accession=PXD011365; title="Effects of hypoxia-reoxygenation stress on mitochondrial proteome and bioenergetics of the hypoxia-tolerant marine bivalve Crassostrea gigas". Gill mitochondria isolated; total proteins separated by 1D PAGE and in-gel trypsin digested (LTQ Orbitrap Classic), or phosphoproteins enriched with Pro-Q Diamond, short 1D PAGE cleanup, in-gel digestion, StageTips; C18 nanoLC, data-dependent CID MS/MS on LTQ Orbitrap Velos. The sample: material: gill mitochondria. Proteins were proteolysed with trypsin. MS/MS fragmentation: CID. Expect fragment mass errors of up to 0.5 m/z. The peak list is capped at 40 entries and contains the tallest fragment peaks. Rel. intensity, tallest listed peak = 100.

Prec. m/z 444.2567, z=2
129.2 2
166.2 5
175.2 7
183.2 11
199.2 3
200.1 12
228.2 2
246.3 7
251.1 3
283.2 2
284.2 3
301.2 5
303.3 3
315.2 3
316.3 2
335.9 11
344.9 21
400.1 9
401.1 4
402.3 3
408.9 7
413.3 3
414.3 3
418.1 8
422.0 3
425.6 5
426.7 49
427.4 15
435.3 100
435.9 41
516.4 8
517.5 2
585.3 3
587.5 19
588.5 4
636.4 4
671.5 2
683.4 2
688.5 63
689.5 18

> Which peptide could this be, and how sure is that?
  AQTANVKR, probability 0.99

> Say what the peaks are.
175.2: y1 | 303.3: y2 | 402.3: y3 | 516.4: y4 | 587.5: y5 | 688.5: y6 | 344.9: y6^2 | 408.9: y7^2 | 200.1: b2 | 301.2: b3 | 585.3: b6 | 671.5: y6-NH3 | 335.9: y6-H2O^2 | 183.2: b2-NH3 | 283.2: b3-H2O | 284.2: b3-NH3 | 435.3: precursor-H2O^2 | 517.5: y4 isotope | 588.5: y5 isotope | 689.5: y6 isotope

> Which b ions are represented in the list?
b2, b3 and b6.